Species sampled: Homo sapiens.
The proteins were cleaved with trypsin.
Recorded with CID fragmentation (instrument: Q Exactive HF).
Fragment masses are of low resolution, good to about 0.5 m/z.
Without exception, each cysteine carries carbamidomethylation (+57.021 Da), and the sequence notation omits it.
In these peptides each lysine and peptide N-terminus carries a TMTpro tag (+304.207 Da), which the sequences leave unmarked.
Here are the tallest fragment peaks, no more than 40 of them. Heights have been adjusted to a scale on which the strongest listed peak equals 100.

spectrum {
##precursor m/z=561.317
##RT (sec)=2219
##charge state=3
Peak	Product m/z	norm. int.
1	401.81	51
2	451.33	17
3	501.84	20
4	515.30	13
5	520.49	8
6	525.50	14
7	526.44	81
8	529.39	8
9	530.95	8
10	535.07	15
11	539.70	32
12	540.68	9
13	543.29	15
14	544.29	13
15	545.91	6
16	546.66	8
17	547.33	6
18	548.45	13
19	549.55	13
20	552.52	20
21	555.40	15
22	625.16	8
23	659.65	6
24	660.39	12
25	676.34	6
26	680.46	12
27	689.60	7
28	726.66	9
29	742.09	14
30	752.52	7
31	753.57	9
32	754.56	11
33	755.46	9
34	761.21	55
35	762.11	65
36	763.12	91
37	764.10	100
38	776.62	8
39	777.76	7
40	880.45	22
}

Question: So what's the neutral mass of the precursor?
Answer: The m/z less the proton mass (1.00728), all multiplied by 3, is 1680.929 Da.

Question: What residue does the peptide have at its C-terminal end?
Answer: Lysine, symbol K.

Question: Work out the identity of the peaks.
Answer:
451.33,y1+
680.46,y3+
880.45,y5+
546.66,y7++
625.16,y8++
401.81,b4++
501.84,b6++
552.52,b7++
555.40,parent-H2O+++

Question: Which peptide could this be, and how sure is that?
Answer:
1) ERPDAETQK: high, 99%

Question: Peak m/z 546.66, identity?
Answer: The ion observed at m/z 546.66 is y7++. It represents the last 7 residues (PDAETQK), charge 2+.

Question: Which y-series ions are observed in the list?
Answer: y1, y3, y5, y7 and y8.